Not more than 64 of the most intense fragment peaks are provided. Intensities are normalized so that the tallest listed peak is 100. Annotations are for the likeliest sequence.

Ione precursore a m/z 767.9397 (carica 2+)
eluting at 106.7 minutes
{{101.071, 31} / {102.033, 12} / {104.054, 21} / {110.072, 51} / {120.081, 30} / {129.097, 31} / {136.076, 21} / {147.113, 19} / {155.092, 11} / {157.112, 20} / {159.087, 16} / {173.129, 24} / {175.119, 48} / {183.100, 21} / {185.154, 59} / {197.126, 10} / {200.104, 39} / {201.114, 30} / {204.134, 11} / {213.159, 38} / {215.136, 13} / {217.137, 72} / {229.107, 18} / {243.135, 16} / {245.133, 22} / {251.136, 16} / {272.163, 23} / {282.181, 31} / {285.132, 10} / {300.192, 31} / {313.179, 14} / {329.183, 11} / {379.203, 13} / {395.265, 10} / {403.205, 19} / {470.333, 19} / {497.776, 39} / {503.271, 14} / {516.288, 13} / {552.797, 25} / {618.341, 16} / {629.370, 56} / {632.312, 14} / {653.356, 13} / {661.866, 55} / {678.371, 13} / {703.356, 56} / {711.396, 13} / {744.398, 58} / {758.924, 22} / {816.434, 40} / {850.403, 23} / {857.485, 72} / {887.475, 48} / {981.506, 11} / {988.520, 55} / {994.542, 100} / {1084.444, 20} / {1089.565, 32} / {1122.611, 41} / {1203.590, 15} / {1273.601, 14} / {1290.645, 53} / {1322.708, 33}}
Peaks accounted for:
175.119 y1 +R
403.205 y3 +NN
516.288 y4 +L
629.370 y5 +L
744.398 y6 +D
857.485 y7 +L
994.542 y8 +H
497.776 y8(2+)
1122.611 y9 +Q
618.341 y10(2+) +L
1322.708 y11 +S
661.866 y11(2+)
711.396 y12(2+) +V
213.159 b2 +LV
300.192 b3 +S
552.797 y9-18(2+)
653.356 y11-17(2+)
282.181 b3-18
395.265 b4-18
758.924 p-18(2+)
329.183 int. SLQ
101.071 imm Q
110.072 imm H
Hits:
* LVSLQHLDLLNNR [99%]
Modifications: none | Mass error: +1.4 ppm | From protein: Leucine-rich repeat-containing protein 59 (LRRC59, Q5F334) | Organism: Gallus gallus | Precursor neutral mass: 1533.865 Da | Order not shown by the fragments: none

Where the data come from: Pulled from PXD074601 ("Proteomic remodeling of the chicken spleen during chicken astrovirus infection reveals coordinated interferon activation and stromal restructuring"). Taxon: Gallus gallus. Recorded for this sample: strain: specific-pathogen-free White Leghorn; material: spleen; time: 4 days post-infection. Protease used: trypsin. Measurements were performed with Q Exactive as the instrument.